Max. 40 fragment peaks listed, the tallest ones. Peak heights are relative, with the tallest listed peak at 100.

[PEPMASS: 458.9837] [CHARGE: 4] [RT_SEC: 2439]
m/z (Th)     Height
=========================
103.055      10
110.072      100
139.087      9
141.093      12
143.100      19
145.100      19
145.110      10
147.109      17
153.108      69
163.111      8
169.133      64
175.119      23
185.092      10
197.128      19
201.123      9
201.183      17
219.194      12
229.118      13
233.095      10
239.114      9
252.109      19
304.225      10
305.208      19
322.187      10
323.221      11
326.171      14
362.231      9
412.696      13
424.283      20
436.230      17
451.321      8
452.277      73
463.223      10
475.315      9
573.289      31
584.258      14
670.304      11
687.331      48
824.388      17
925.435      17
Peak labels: 110.072 [imm. H], 452.277 [b1], 169.133 [int(PV-CO)], 687.331 [y5], 573.289 [y4], 175.119 [y1], 424.283 [a1], 197.128 [int(PV)], 252.109 [int(HN)], 925.435 [y7], 436.230 [y3], 824.388 [y6], 584.258 [y9-H2O++], 326.171 [int(PVE)], 229.118 [int(VE)], 412.696 [y6++], 670.304 [y5-NH3], 322.187 [y2], 233.095 [int(MT)], 463.223 [y7++], 239.114 [int(TH)], 201.123 [int(VE-CO)]
Interpretation: [iTRAQ8plex]-FPVEMTHNHNFR
Match probability: 99%
Modified residues: an iTRAQ 8-plex tag on the N-terminus; Chemical formula: C75[13C]7H121N24[15N]O21S; Theoretical neutral mass: 1831.9095 Da; Share of listed intensity explained: 67%; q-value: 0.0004; Protein: Heparin cofactor 2 (SERPIND1, P05546); Taxon: Homo sapiens

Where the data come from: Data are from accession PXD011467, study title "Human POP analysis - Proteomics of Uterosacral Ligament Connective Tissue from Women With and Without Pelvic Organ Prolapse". Taxon: Homo sapiens. Conditions of this sample: material: uterosacral ligament connective tissue. Enzymatic digestion was performed using trypsin. Instrument = Q Exactive.